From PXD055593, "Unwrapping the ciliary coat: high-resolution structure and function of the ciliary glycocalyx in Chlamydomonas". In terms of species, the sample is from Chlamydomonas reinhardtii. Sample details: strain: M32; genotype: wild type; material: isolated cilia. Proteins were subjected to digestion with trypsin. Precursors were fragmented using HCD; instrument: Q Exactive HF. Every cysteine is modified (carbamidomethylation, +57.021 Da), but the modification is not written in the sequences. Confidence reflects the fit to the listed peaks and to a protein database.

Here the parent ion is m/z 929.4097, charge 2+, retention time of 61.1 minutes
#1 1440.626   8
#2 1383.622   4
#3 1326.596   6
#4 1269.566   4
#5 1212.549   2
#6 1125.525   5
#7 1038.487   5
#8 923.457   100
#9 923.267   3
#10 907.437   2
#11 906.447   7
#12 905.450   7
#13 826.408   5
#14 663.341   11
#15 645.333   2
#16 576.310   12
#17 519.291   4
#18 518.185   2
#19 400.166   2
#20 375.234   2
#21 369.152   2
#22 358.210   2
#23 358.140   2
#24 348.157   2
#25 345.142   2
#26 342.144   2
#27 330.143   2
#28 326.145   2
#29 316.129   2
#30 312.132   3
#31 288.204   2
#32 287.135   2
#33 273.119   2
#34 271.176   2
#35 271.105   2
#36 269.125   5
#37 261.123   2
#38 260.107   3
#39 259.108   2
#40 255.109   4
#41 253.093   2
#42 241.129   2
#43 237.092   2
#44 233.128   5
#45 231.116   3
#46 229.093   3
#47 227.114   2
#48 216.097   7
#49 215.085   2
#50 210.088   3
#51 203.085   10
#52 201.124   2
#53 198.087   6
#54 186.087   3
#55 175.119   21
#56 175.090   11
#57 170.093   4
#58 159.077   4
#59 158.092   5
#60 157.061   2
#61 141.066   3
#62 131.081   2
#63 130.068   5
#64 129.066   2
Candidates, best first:
* MAGGTGGGGSSDPYSGGSSLR, probability 99%
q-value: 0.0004 | From protein: Uncharacterized protein (CHLRE_01g012800v5, A8HPD5) | Organism: Chlamydomonas reinhardtii
Explained peaks: 129.066 is int(AG) | 131.081 is int(GT-28) | 141.066 is int(GT-18) | 158.092 is y1-17 | 159.077 is int(GT) | 175.090 is a2 | 175.119 is y1 | 186.087 is int(AGG) | 198.087 is int(GGT-18) | 201.124 is int(SL) | 203.085 is b2 | 216.097 is int(GGT) | 229.093 is int(GGGG) | 233.128 is int(PY-28) | 260.107 is b3 | 261.123 is int(PY) | 271.176 is y2-17 | 273.119 is int(GGTG) | 287.135 is int(AGGT) | 288.204 is y2 | 330.143 is int(PYS-18) | 348.157 is int(PYS) | 358.210 is y3-17 | 375.234 is y3 | 400.166 is b5-18 | 519.291 is y5 | 576.310 is y6 | 645.333 is y7-18 | 663.341 is y7 | 826.408 is y8 | 905.450 is y9-18 | 906.447 is y9-17 | 923.457 is y9 | 1038.487 is y10 | 1125.525 is y11 | 1212.549 is y12 | 1269.566 is y13 | 1326.596 is y14 | 1383.622 is y15 | 1440.626 is y16